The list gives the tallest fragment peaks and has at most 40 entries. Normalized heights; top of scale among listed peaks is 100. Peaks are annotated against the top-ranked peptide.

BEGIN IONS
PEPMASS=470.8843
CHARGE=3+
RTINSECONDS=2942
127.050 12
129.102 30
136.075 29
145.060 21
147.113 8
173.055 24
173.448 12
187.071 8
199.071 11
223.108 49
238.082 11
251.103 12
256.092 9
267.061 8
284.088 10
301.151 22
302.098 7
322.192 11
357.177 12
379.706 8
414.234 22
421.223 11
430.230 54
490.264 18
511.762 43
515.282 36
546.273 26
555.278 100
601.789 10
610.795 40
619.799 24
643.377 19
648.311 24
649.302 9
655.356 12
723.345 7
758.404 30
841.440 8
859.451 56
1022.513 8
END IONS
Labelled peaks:
555.278,y10++
859.451,y8
430.230,y8++
223.108,int SY-CO
511.762,y9++
610.795,y11-H2O++
515.282,y5
129.102,y1-H2O
758.404,y7
136.075,imm. Y
546.273,y10-H2O++
648.311,y12++
619.799,y11++
173.055,b2
301.151,y3
414.234,y4
145.060,a2
643.377,y6
251.103,int SY
421.223,y8-H2O++
322.192,y6++
284.088,b3-H2O
841.440,y8-H2O
1022.513,y9
147.113,y1
187.071,int GE
379.706,y7++
302.098,b3
Putative peptide: DGESYTDKTIN[Ammonia-loss]GK - 0.75; else another sequence or form - 0.25
Measured neutral mass: 1409.631 Da

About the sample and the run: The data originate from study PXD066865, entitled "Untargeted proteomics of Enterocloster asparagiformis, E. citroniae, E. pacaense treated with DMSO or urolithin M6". Sample details: material: cell lysate; treatment: vehicle (DMSO); time: 4 h. Protein cleavage by trypsin. Instrument for these spectra: Orbitrap Fusion.